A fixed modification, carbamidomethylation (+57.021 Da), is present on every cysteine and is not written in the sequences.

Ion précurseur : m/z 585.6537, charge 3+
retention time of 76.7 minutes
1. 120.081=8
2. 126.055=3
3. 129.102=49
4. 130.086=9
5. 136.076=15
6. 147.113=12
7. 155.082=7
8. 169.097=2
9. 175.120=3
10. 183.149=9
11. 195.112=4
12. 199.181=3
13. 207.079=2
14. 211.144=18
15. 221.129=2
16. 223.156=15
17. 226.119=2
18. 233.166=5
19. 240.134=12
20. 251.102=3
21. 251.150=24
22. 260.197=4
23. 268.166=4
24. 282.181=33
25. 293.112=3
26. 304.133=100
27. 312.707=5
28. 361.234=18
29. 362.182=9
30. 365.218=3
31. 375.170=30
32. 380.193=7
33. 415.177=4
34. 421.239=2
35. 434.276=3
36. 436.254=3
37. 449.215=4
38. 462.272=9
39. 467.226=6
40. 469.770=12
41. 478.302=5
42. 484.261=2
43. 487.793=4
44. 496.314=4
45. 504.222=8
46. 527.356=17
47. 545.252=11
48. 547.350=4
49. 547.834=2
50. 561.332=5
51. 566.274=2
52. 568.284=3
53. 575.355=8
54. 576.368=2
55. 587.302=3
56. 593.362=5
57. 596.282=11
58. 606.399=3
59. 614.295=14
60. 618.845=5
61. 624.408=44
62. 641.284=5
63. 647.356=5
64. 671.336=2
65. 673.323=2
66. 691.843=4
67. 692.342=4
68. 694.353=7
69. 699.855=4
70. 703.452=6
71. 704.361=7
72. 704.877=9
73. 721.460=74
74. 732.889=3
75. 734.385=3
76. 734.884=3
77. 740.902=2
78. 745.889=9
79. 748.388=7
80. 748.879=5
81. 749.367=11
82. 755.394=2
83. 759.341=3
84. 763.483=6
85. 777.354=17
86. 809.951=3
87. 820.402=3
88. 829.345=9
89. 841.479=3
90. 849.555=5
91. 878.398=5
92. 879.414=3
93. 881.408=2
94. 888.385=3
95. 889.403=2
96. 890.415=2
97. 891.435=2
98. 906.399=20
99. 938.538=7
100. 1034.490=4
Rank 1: HLESFYEKPPPGLIK
How sure: firm, 99%
Chemical formula: C84H127N19O22
Calculated monoisotopic mass: 1753.9403 Da
Precursor error: -0.6 ppm
Cleavages seen: 12 of 14
Measured neutral mass: 1753.939 Da
Residues the ladder does not order: H1-L2, P11-G12
Assignments: 721.460 (y(7)) | 129.102 (y(1)-H2O) | 624.408 (y(6)) | 251.150 (b(2)) | 906.399 (b(7)) | 361.234 (y(7)++) | 527.356 (y(5)) | 777.354 (b(6)) | 223.156 (a(2)) | 136.076 (imm Y) | 614.295 (b(5)) | 147.113 (y(1)) | 596.282 (b(5)-H2O) | 749.367 (a(6)) | 130.086 (y(1)-NH3) | 462.272 (int. PPPGL) | 362.182 (b(3)-H2O) | 575.355 (int. PPPGLI) | 120.081 (imm F) | 748.388 (b(13)++) | 380.193 (b(3)) | 467.226 (b(4)) | 312.707 (y(6)++) | 478.302 (int. PPGLI) | 849.555 (y(8)) | 260.197 (y(2)) | 1034.490 (b(8)) | 449.215 (b(4)-H2O) | 692.342 (b(12)++ isotope) | 268.166 (int. PGL) | 691.843 (b(12)++) | 365.218 (int. PPGL) | 759.341 (b(6)-H2O) | 888.385 (b(7)-H2O) | 566.274 (b(9)++)

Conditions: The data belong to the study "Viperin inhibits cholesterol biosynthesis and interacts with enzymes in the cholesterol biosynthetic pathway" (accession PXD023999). The sample was prepared from Homo sapiens. The sample: strain: HEK293T; material: cells; genotype: 3x-FLAG empty vector; treatment: anti-FLAG pull-down; extract: anti-FLAG immunoprecipitation. Proteins were subjected to digestion with trypsin. The measurements used Orbitrap Fusion as the mass spectrometer and HCD for fragmentation.